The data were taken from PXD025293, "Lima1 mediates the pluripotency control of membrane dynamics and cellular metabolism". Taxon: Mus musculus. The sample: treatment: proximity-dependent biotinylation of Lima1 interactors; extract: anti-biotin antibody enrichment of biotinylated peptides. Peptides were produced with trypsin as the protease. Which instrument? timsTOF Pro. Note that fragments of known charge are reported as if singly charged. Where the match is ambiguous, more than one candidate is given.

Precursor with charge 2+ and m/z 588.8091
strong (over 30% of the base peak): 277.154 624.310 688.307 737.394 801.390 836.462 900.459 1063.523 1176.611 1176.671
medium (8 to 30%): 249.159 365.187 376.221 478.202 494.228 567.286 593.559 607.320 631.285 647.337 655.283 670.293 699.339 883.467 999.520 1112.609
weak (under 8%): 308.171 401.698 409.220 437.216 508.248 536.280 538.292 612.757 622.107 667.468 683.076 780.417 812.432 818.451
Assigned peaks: {"365.187": "y3 +AM[Oxidation]K", "494.228": "y4 +E", "631.285": "y5 +H", "688.307": "y6 +G", "801.390": "y7 +L", "900.459": "y8 +V", "1063.523": "y9 +Y", "277.154": "b2 +LY", "376.221": "b3 +V", "812.432": "b7", "883.467": "b8 +A", "567.286": "y5-CH4SO", "624.310": "y6-CH4SO", "670.293": "y6-H2O", "737.394": "y7-CH4SO", "836.462": "y8-CH4SO", "999.520": "y9-CH4SO", "249.159": "a2", "1176.611": "precursor", "308.171": "int LGH", "437.216": "int LGHE"}
Sequence: LYVLGHEAM[Oxidation]K
Est. probability: 99%
Share of listed intensity explained: 77%
Backbone bonds with an ion: 8 of 9
Termini: one end was not made by the enzyme
Order not fixed by the main ion series: M9-K10